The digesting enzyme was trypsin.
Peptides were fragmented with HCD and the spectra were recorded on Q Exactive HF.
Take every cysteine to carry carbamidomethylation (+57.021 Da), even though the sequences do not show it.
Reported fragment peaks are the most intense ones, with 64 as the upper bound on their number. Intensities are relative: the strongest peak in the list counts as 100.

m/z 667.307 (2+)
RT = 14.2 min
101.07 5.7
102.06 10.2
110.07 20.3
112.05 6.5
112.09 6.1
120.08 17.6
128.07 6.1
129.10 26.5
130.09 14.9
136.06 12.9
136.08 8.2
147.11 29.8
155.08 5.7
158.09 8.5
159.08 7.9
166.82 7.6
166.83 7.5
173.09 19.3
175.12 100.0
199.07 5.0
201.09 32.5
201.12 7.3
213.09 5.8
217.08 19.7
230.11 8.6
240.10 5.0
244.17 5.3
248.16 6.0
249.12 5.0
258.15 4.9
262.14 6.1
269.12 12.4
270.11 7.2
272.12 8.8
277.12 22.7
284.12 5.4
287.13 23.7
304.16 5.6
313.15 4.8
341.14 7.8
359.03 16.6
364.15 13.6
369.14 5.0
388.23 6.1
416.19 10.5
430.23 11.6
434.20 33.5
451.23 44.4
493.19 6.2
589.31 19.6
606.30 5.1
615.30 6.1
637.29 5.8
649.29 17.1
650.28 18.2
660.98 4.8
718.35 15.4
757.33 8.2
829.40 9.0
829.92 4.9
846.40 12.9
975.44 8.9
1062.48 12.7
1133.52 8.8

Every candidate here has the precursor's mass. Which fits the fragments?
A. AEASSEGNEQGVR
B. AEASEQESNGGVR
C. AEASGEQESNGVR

Chosen: B (AEASEQESNGGVR). b and y ions with a match: 6 for A, 10 for B and 6 for C.

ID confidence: secure, 99%
Interpreted peaks: 101.07 Q immonium, 102.06 E immonium, 112.09 R-NH3 immonium, 158.09 y(1)-NH3, 173.09 a(2), 175.12 y(1), 201.09 b(2), 272.12 b(3), 341.14 b(4)-H2O, 388.23 y(4), 589.31 y(6), 718.35 y(7), 846.40 y(8), 975.44 y(9), 1062.48 y(10), 1133.52 y(11)